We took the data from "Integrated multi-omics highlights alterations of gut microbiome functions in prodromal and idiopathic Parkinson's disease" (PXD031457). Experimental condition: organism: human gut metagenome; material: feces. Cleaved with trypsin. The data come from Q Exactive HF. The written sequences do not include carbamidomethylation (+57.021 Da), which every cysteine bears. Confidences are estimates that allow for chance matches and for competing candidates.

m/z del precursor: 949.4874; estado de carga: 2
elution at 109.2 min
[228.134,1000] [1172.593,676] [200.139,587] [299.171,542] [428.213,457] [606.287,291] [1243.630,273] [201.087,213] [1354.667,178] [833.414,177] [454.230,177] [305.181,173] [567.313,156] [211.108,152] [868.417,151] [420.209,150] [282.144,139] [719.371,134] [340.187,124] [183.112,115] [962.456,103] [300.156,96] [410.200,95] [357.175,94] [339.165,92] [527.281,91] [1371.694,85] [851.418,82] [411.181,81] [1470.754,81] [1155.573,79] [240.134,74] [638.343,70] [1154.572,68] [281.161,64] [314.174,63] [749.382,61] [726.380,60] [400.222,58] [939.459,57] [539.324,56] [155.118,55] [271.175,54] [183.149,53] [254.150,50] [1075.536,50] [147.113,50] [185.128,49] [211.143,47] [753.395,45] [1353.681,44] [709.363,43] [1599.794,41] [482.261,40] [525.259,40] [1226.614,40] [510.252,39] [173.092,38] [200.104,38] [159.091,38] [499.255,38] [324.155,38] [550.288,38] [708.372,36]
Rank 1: NLAEVQAPLENLWDGTK
Est. probability: 0.99
Mods: none; Elemental formula: C84H132N22O28; Calculated mass: 1896.9581 Da; Mass error: +1.1 ppm; Intensity explained: 85%; Backbone bonds with an ion: 14 of 16; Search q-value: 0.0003; Stretches of unproven order: N1-L2, G15-T16
Peaks accounted for:
147.113 y(1)
159.091 immonium W
173.092 internal-AE-CO
183.149 internal-PL-CO
185.128 internal-LA
200.104 internal-QA
200.139 a(2)
201.087 internal-AE
211.108 b(2)-NH3
211.143 internal-PL
228.134 b(2)
271.175 a(3)
281.161 b(3)-H2O
282.144 b(3)-NH3
299.171 b(3)
300.156 internal-AEV
305.181 y(3)
339.165 internal-EVQ-H2O
340.187 internal-PLE
357.175 internal-EVQ
410.200 b(4)-H2O
420.209 y(4)
428.213 b(4)
454.230 internal-PLEN
510.252 b(5)-NH3
527.281 b(5)
567.313 internal-PLENL
606.287 y(5)
708.372 b(7)-H2O
719.371 y(6)
726.380 b(7)
753.395 internal-PLENLW
833.414 y(7)
962.456 y(8)
1075.536 y(9)
1154.572 y(10)-H2O
1155.573 y(10)-NH3
1172.593 y(10)
1243.630 y(11)
1353.681 y(12)-H2O
1354.667 y(12)-NH3
1371.694 y(12)
1470.754 y(13)
1599.794 y(14)